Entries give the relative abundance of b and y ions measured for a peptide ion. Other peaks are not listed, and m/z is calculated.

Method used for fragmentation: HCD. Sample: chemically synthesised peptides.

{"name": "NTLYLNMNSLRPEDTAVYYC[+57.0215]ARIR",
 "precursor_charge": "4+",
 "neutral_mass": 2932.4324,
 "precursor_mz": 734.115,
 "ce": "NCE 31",
 "msms": [[175.119,6.8,"y1"],[216.098,28.4,"b2"],[329.182,14.7,"b3"],[492.245,3.2,"b4"],[550.787,1.9,"y8++"],[590.630,2.2,"y14+++"],[628.325,3.2,"y15+++"],[636.830,16.3,"y10++"],[657.335,3.2,"y16+++"],[694.343,2.5,"y11++"],[695.350,6.4,"y17+++"],[709.366,4.0,"b12++"],[719.372,2.5,"b6"],[739.030,8.5,"y18+++"],[773.888,5.3,"b13++"],[777.044,46.8,"y19+++"],[807.391,5.5,"y13++"],[814.739,65.9,"y20+++"],[869.093,100.0,"y21+++"],[906.788,43.2,"y22+++"],[940.470,2.7,"y23+++"],[941.983,3.8,"y15++"]]}

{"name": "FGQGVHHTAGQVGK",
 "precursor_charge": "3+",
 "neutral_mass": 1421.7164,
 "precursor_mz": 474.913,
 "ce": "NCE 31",
 "msms": [[147.113,13.3,"y1"],[204.134,37.9,"y2"],[205.097,22.8,"b2"],[303.203,17.1,"y3"],[333.156,4.8,"b3"],[399.217,10.0,"y8++"],[432.709,1.1,"b8++"],[467.746,29.9,"y9++"],[488.283,12.9,"y5"],[496.738,1.7,"b10++"],[517.281,3.2,"y10++"],[545.791,39.1,"y11++"],[559.320,14.4,"y6"],[560.768,6.0,"b11++"],[609.821,6.6,"y12++"],[626.305,4.1,"b6"],[638.331,100.0,"y13++"],[660.367,30.8,"y7"],[797.426,32.8,"y8"],[934.485,10.2,"y9"],[1090.575,1.5,"y11"]]}

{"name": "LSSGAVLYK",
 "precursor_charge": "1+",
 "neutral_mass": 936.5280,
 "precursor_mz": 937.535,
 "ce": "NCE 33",
 "msms": [[147.113,32.2,"y1"],[201.123,9.1,"b2"],[310.176,67.7,"y2"],[345.177,6.6,"b4"],[416.214,68.6,"b5"],[423.260,100.0,"y3"],[515.282,99.2,"b6"],[522.329,50.2,"y4"],[593.366,10.8,"y5"],[628.366,33.4,"b7"],[650.387,16.1,"y6"],[737.419,21.9,"y7"],[791.430,10.1,"b8"],[824.451,13.1,"y8"]]}

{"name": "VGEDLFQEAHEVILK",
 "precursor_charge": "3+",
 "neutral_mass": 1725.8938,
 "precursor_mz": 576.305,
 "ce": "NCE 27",
 "msms": [[147.113,7.6,"y1"],[157.097,14.5,"b2"],[260.197,6.9,"y2"],[286.140,6.3,"b3"],[373.281,3.7,"y3"],[401.167,3.0,"b4"],[405.248,1.5,"y7++"],[469.769,4.6,"y8++"],[533.798,7.3,"y9++"],[607.332,22.6,"y10++"],[663.874,12.2,"y11++"],[721.388,26.6,"y12++"],[738.451,3.2,"y6"],[785.909,34.0,"y13++"],[809.488,5.0,"y7"],[814.420,100.0,"y14++"],[938.531,5.9,"y8"],[1066.589,4.6,"y9"],[1213.658,3.1,"y10"]]}

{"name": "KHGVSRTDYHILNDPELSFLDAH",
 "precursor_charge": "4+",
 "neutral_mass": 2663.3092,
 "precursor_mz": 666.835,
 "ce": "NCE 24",
 "msms": [[156.077,11.2,"y1"],[227.114,0.8,"y2"],[301.650,0.8,"y5++"],[342.141,1.1,"y3"],[401.708,1.4,"y7++"],[455.225,2.7,"y4"],[514.756,4.9,"y9++"],[546.278,5.8,"b14+++"],[572.269,1.3,"y10++"],[591.294,2.7,"b10++"],[602.293,4.7,"y5"],[621.643,8.5,"b16+++"],[647.836,1.6,"b11++"],[659.338,3.4,"b17+++"],[667.318,100.0,"y17+++"],[688.348,0.9,"b18+++"],[689.325,8.9,"y6"],[704.378,1.5,"b12++"],[761.400,1.7,"b13++"],[802.409,3.8,"y7"],[818.913,7.5,"b14++"],[846.079,2.3,"y22+++"],[931.452,1.0,"y8"],[931.961,7.6,"b16++"],[1028.505,1.8,"y9"]]}

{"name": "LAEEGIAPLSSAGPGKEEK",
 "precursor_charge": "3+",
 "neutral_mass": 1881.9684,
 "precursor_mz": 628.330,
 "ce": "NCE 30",
 "msms": [[147.113,8.2,"y1"],[185.128,54.6,"b2"],[276.155,8.3,"y2"],[314.171,18.5,"b3"],[344.187,1.7,"y6++"],[372.698,3.3,"y7++"],[405.198,2.8,"y3"],[408.217,1.1,"y8++"],[443.214,6.6,"b4"],[495.249,5.9,"y10++"],[500.235,10.8,"b5"],[533.293,1.0,"y4"],[551.791,4.0,"y11++"],[600.317,100.0,"y12++"],[613.319,3.9,"b6"],[635.836,82.4,"y13++"],[684.356,6.2,"b7"],[687.367,11.0,"y6"],[692.378,8.1,"y14++"],[720.888,42.7,"y15++"],[744.389,17.5,"y7"],[781.409,2.3,"b8"],[785.410,29.4,"y16++"],[804.417,5.0,"b17++"],[815.426,9.1,"y8"],[849.931,29.4,"y17++"],[885.449,24.6,"y18++"],[902.458,11.5,"y9"],[989.490,21.3,"y10"],[1102.574,5.4,"y11"],[1199.627,41.8,"y12"],[1270.664,12.2,"y13"],[1440.769,1.0,"y15"]]}

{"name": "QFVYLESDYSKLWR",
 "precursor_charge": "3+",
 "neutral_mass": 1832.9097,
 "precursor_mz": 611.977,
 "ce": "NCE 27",
 "msms": [[175.119,4.7,"y1"],[276.134,12.5,"b2"],[301.692,1.7,"y4++"],[345.208,2.7,"y5++"],[361.198,4.6,"y2"],[375.203,8.3,"b3"],[426.740,11.0,"y6++"],[474.282,8.7,"y3"],[484.253,3.9,"y7++"],[527.769,28.5,"y8++"],[592.291,64.4,"y9++"],[602.377,5.5,"y4"],[648.833,85.5,"y10++"],[651.350,0.3,"b5"],[689.409,11.1,"y5"],[730.364,100.0,"y11++"],[779.899,49.6,"y12++"],[780.393,37.9,"b6"],[852.473,6.1,"y6"],[853.433,8.4,"y13++"],[967.500,4.4,"y7"],[1054.532,11.0,"y8"],[1183.574,8.0,"y9"],[1296.658,2.7,"y10"]]}

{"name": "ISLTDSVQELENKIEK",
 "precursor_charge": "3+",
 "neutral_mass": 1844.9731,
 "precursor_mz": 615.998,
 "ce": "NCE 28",
 "msms": [[147.113,6.7,"y1"],[201.123,28.7,"b2"],[276.155,2.8,"y2"],[415.255,1.6,"b4"],[565.806,2.2,"y9++"],[615.340,3.3,"y10++"],[631.377,2.4,"y5"],[658.856,9.7,"y11++"],[716.370,21.1,"y12++"],[760.420,3.5,"y6"],[766.894,46.5,"y13++"],[823.436,77.6,"y14++"],[866.952,100.0,"y15++"],[873.504,4.2,"y7"],[1002.547,2.9,"y8"],[1130.605,4.3,"y9"]]}

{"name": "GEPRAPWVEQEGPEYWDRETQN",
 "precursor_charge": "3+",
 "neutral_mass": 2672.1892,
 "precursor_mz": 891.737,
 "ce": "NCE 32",
 "msms": [[133.061,42.4,"y1"],[187.071,22.6,"b2"],[284.124,44.2,"b3"],[362.167,15.8,"y3"],[440.225,15.3,"b4"],[511.262,35.7,"b5"],[647.311,51.6,"y5"],[669.291,43.6,"y10++"],[762.338,59.6,"y6"],[794.394,63.4,"b7"],[893.463,100.0,"b8"],[948.417,99.0,"y7"],[1022.505,82.2,"b9"],[1111.480,78.8,"y8"],[1150.564,51.8,"b10"],[1156.522,21.3,"b19++"],[1240.523,21.9,"y9"],[1279.607,44.5,"b11"],[1336.628,72.1,"b12"],[1337.576,87.4,"y10"],[1394.597,56.2,"y11"]]}

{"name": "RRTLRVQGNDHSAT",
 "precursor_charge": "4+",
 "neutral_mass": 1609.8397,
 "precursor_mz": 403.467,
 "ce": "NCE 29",
 "msms": [[120.066,6.6,"y1"],[157.108,0.7,"b2++"],[191.103,3.3,"y2"],[278.135,0.6,"y3"],[304.195,0.3,"b7+++"],[361.216,1.7,"b9+++"],[391.759,1.3,"b6++"],[399.558,100.0,"b10+++"],[445.245,20.3,"b11+++"],[474.255,7.9,"b12+++"],[484.299,0.4,"b8++"],[497.934,1.4,"b13+++"],[541.320,2.1,"b9++"],[598.834,24.7,"b10++"],[667.363,1.0,"b11++"]]}

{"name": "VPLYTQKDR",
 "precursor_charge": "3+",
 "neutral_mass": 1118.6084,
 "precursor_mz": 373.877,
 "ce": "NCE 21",
 "msms": [[175.119,2.2,"y1"],[197.128,1.8,"b2"],[209.624,0.2,"y3++"],[273.653,0.1,"y4++"],[290.146,1.4,"y2"],[310.213,0.1,"b3"],[324.177,1.5,"y5++"],[405.709,9.1,"y6++"],[418.241,2.2,"y3"],[462.251,21.3,"y7++"],[473.256,0.1,"b8++"],[510.777,100.0,"y8++"],[546.299,1.6,"y4"],[647.347,4.4,"y5"],[810.410,6.7,"y6"],[923.495,1.3,"y7"]]}

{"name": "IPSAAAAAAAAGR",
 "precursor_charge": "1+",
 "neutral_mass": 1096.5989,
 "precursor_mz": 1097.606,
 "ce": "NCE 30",
 "msms": [[175.119,88.8,"y1"],[374.215,56.6,"y4"],[445.252,37.2,"y5"],[511.287,87.9,"b6"],[582.325,96.5,"b7"],[653.362,80.2,"b8"],[724.399,100.0,"b9"],[795.436,81.6,"b10"],[866.473,58.9,"b11"],[887.469,77.7,"y11"]]}

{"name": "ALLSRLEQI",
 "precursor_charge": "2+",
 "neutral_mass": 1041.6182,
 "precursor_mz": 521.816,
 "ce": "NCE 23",
 "msms": [[132.102,14.9,"y1"],[185.128,61.2,"b2"],[260.160,18.4,"y2"],[298.213,12.4,"b3"],[385.245,2.3,"b4"],[389.203,4.1,"y3"],[392.240,3.3,"b7++"],[429.756,22.4,"y7++"],[456.269,35.5,"b8++"],[486.298,5.6,"y8++"],[502.287,2.4,"y4"],[541.346,7.6,"b5"],[654.430,13.0,"b6"],[658.388,5.7,"y5"],[745.420,50.2,"y6"],[783.472,48.2,"b7"],[858.504,100.0,"y7"],[911.531,35.4,"b8"],[971.588,1.6,"y8"]]}

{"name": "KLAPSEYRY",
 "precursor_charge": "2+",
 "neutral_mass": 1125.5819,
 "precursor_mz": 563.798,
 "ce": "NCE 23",
 "msms": [[182.081,2.8,"y1"],[242.186,16.2,"b2"],[313.223,30.8,"b3"],[407.690,8.7,"y6++"],[443.209,15.0,"y7++"],[473.261,4.1,"b8++"],[501.246,12.6,"y3"],[626.351,10.4,"b6"],[717.320,3.3,"y5"],[814.373,100.0,"y6"],[885.410,83.3,"y7"],[998.494,57.0,"y8"]]}